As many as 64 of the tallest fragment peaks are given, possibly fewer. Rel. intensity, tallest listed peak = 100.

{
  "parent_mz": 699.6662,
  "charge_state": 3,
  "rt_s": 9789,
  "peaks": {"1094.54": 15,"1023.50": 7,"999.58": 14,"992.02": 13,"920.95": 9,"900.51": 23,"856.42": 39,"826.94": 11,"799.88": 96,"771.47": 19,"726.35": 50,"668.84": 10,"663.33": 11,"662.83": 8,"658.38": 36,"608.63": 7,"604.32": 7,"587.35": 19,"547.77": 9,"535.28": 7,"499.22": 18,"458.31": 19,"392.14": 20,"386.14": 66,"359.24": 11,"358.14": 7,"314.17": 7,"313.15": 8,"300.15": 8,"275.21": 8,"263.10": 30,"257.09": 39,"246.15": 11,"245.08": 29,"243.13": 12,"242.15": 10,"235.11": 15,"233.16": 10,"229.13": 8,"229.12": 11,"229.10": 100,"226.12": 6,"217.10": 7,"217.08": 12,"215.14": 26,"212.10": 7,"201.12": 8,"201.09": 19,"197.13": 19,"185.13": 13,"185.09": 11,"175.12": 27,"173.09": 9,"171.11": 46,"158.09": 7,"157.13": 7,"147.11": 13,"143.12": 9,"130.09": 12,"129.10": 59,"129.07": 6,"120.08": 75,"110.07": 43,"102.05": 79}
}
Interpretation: C[+39.9949]LELFDEIAEDKDNFKK
Probability correct: 0.75
Could also be: none found
Precursor neutral mass: 2095.977 Da
Ion assignments:
- 147.11: y1
- 275.21: y2
- 1023.50: y8
- 1094.54: y9
- 547.77: y9^2+
- 604.32: y10^2+
- 668.84: y11^2+
- 726.35: y12^2+
- 799.88: y13^2+
- 856.42: y14^2+
- 920.95: y15^2+
- 257.09: b2
- 386.14: b3
- 499.22: b4
- 129.10: y1-H2O
- 130.09: y1-NH3
- 229.10: a2
- 358.14: a3
- 157.13: int. IA-CO
- 173.09: int. AE-CO
- 185.13: int. IA
- 201.09: int. AE
- 215.14: int. LE-CO
- 217.08: int. DE-CO
- 235.11: int. FD-CO
- 243.13: int. LE
- 245.08: int. DE
- 263.10: int. FD
- 314.17: int. EIA
- 392.14: int. FDE
- 102.05: imm E
- 120.08: imm F

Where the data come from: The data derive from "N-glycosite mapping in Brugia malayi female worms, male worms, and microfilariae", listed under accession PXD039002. The sample was prepared from Brugia malayi. Recorded for this sample: material: whole worms; time: adult male; treatment: PNGase F deglycosylation in 18O water; extract: total tryptic peptides (no enrichment). Proteins were proteolysed with trypsin. Spectra were acquired on Q Exactive.